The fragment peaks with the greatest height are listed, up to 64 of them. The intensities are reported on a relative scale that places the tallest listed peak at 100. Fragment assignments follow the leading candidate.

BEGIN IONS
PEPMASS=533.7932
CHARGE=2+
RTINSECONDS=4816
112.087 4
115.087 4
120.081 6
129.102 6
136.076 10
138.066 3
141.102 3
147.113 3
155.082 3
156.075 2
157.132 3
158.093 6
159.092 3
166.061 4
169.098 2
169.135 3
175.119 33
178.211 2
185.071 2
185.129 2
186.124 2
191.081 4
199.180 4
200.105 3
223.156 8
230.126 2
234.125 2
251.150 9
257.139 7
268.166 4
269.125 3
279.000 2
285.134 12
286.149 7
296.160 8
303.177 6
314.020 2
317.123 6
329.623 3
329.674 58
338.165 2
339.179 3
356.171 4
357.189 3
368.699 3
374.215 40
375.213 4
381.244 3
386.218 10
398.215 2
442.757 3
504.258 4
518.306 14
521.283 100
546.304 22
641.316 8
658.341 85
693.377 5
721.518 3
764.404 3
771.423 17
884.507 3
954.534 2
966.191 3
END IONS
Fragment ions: Imm-R-NH3 112.087, Imm-F 120.081, a2 155.082, int AL-CO 157.132, y1-NH3 158.093, y1 175.119, int AL 185.129, int LH-CO 223.156, int LH 251.150, int HF-CO 257.139, a3 268.166, int HF 285.134, y2-NH3 286.149, b3 296.160, y2 303.177, y5^2+ 329.674, int HFA 356.171, y3-NH3 357.189, y3 374.215, y6^2+ 386.218, int LHF 398.215, y7^2+ 442.757, y4-NH3 504.258, a5 518.306, y4 521.283, b5 546.304, y5-NH3 641.316, y5 658.341, b6 693.377, b7 764.404, y6 771.423, y7 884.507
Peptide call: (-17.03)-QALLHFAQR
Confidence in the match: 99%
Modified residues: cyclisation to pyroglutamate on the N-terminus; Calculated mass: 1065.5720 Da; Precursor mass error: -0.1 ppm; Protein: DNA ligase (ligA, Q1LNG5); Precursor neutral mass: 1065.572 Da

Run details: Sample origin: Cupriavidus metallidurans CH34. The sample: medium: Tris-buffered mineral salt medium with sodium gluconate. Proteolysis: trypsin. Precursors were fragmented using HCD; instrument: Orbitrap Exploris 480.